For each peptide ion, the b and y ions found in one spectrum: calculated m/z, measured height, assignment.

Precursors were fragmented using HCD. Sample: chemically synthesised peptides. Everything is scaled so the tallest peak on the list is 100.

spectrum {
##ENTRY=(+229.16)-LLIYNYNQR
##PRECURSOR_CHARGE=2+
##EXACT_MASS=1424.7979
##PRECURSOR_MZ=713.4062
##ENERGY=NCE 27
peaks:
175.119 ... 32 "y1"
303.178 ... 7 "y2"
343.254 ... 100 "b1"
417.220 ... 6 "y3"
456.338 ... 69 "b2"
569.422 ... 53 "b3"
580.284 ... 6 "y4"
694.327 ... 8 "y5"
732.486 ... 11 "b4"
846.529 ... 11 "b5"
857.390 ... 19 "y6"
970.474 ... 15 "y7"
1009.592 ... 5 "b6"
1083.558 ... 10 "y8"
}

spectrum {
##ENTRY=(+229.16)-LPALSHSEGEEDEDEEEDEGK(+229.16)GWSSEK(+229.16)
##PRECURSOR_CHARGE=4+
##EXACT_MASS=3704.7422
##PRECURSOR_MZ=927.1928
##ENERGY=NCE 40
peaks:
343.254 ... 100 "b1"
376.276 ... 39 "y1"
424.763 ... 18 "b6^2"
440.307 ... 9 "b2"
468.279 ... 25 "b7^2"
505.318 ... 10 "y2"
511.344 ... 63 "b3"
532.801 ... 7 "b8^2"
561.311 ... 13 "b9^2"
592.350 ... 18 "y3"
624.428 ... 70 "b4"
625.833 ... 7 "b10^2"
640.374 ... 3 "y7^2"
668.885 ... 16 "y8^2"
679.382 ... 26 "y4"
690.354 ... 4 "b11^2"
711.460 ... 100 "b5"
733.406 ... 21 "y9^2"
747.867 ... 5 "b12^2"
790.920 ... 9 "y10^2"
848.519 ... 7 "b6"
855.441 ... 7 "y11^2"
865.462 ... 8 "y5"
869.902 ... 3 "b14^2"
919.962 ... 5 "y12^2"
922.483 ... 25 "y6"
934.423 ... 1 "b15^2"
984.484 ... 10 "y13^2"
1041.997 ... 4 "y14^2"
1106.518 ... 5 "y15^2"
1121.615 ... 2 "b9"
1164.032 ... 2 "y16^2"
1228.553 ... 2 "y17^2"
1336.763 ... 3 "y8"
}

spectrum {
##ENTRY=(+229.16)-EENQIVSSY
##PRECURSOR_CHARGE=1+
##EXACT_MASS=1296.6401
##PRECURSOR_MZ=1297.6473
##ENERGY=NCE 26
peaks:
359.213 ... 5 "b1"
488.255 ... 10 "b2"
602.298 ... 9 "b3"
730.357 ... 42 "b4"
843.441 ... 84 "b5"
942.509 ... 100 "b6"
1029.541 ... 38 "b7"
1116.573 ... 25 "b8"
}